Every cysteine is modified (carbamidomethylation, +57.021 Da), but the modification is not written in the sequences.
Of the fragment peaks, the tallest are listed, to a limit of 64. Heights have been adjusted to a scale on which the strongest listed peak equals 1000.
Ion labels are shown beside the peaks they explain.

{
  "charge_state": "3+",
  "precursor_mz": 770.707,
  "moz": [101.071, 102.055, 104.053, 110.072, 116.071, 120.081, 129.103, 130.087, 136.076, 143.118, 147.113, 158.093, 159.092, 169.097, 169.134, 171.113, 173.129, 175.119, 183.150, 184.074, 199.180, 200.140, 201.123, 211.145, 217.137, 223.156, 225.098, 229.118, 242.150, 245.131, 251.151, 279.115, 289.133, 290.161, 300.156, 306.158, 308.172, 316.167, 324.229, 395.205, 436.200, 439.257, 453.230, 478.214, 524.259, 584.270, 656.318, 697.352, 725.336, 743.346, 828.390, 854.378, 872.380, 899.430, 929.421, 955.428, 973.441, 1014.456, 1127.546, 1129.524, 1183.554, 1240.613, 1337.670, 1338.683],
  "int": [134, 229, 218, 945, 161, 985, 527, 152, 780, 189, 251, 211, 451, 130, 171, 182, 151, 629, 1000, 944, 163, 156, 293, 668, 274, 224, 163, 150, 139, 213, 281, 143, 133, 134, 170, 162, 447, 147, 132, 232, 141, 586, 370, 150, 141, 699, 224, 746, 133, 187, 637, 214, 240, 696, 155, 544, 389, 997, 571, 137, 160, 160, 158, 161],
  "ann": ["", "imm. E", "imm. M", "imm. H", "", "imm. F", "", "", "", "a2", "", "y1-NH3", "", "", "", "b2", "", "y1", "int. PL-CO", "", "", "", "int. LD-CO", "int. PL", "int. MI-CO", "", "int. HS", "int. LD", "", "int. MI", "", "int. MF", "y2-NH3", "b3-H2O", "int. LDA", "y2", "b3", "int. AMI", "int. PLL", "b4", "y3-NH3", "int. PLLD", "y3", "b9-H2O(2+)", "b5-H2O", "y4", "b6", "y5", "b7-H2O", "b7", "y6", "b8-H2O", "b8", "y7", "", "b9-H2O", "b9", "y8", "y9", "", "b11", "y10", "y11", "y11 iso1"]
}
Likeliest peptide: AVHSFNSETPLLDAMIMFMR [high, 99%]
Modifications: none
Molecular formula: C102H160N26O29S3
Calculated mass: 2309.1007 Da
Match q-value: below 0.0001
Protein: ubiquitinyl hydrolase 1 (NCU04333, Q7S728)
Species: Neurospora crassa
Observed mass: 2309.099 Da

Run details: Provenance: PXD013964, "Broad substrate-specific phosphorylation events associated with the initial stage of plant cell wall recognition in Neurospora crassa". Material from Neurospora crassa was analysed. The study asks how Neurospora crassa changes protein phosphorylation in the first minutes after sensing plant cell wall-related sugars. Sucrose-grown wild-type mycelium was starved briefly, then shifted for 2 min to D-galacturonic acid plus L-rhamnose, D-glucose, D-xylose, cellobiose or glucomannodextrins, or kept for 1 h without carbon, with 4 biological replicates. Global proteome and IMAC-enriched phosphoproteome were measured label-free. Sample details: strain: FGSC 2489; genotype: wild type; medium: Vogel's salts, pre-grown on 2% sucrose; treatment: D-galacturonic acid + L-rhamnose; dose: 1 mM each; time: 2 minute. Digestion protease: trypsin. MS used: Q Exactive.